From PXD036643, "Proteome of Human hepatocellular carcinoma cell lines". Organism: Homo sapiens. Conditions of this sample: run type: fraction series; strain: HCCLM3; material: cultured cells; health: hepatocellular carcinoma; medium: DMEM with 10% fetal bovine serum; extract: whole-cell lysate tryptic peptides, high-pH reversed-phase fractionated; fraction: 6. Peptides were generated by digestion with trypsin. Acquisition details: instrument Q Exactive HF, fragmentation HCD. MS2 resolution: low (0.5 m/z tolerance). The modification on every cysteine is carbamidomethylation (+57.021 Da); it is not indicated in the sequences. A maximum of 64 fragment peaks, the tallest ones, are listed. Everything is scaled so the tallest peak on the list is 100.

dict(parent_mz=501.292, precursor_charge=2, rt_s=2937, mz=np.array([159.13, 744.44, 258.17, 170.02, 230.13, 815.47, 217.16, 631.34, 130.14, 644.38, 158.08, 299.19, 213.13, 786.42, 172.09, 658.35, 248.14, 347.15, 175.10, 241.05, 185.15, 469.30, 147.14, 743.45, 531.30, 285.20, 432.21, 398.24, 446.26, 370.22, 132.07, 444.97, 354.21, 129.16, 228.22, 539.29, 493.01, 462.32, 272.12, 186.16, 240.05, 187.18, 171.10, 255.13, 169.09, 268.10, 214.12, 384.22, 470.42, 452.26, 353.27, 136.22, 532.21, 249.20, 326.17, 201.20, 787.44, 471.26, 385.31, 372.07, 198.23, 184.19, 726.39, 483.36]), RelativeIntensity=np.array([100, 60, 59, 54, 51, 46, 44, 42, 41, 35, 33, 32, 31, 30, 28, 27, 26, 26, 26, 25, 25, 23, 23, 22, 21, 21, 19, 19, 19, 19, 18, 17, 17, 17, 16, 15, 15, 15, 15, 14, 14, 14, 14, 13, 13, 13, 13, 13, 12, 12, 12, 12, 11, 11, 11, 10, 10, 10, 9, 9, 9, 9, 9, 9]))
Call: WALGQVVTK - confident
Mods: none
Molecular formula: C47H76N12O12
Share of listed intensity explained: 28%
Backbone bonds with an ion: 7 of 8
From protein: Leucine-rich repeat and WD repeat-containing protein 1 (LRWD1, Q9UFC0)
Location: 609-617
Taxon: Homo sapiens
Order not fixed by the main ion series: G4-Q5
Labelled peaks:
744.44: y7
258.17: b2
230.13: a2
815.47: y8
631.34: y6
248.14: y2
347.15: y3
147.14: y1
446.26: y4
539.29: b5-NH3
240.05: b2-H2O
353.27: b3-H2O
726.39: y7-H2O or a7